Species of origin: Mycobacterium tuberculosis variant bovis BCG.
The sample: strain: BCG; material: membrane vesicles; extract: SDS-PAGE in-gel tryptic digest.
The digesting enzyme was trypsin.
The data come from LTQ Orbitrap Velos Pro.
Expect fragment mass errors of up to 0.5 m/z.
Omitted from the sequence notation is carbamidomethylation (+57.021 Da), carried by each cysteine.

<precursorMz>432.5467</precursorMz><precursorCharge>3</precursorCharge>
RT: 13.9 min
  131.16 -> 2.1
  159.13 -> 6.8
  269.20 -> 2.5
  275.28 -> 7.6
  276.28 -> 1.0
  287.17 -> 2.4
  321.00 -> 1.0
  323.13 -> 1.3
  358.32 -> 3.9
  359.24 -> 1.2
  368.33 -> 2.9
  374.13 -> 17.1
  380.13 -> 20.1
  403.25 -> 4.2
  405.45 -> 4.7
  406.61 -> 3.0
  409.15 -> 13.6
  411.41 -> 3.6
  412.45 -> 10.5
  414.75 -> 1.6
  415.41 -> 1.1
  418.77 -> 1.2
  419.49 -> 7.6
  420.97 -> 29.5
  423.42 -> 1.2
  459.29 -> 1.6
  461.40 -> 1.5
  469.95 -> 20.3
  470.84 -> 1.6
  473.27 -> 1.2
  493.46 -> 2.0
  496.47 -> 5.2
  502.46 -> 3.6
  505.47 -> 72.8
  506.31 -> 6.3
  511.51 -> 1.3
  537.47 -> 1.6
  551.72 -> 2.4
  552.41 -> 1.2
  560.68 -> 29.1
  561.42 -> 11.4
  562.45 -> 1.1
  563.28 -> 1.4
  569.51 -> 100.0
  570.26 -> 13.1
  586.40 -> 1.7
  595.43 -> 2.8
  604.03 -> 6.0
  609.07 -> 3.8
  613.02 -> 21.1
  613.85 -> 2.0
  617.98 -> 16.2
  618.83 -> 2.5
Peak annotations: 569.51 y11++; 505.47 y10++; 613.02 y12++; 469.95 y9++; 380.13 y11+++; 409.15 y12+++ or b9-H2O++; 419.49 y8++; 275.28 y2; 159.13 b2; 358.32 b4; 269.20 b3-H2O; 287.17 b3; 131.16 a2; 359.24 b4 iso1
Candidate: ASQATGM(+15.99)ATADKK - 99%
Modified residues: oxidation on M7
Formula: C51H90N16O21S
Monoisotopic mass: 1294.6187 Da
Bond coverage: 6 of 12
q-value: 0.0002
From protein: Trehalose monomycolate exporter MmpL3 (mmpL3, P9WJV5)
Residues: 114-126
Organism: Mycobacterium tuberculosis
Order not shown by the fragments: G6-D11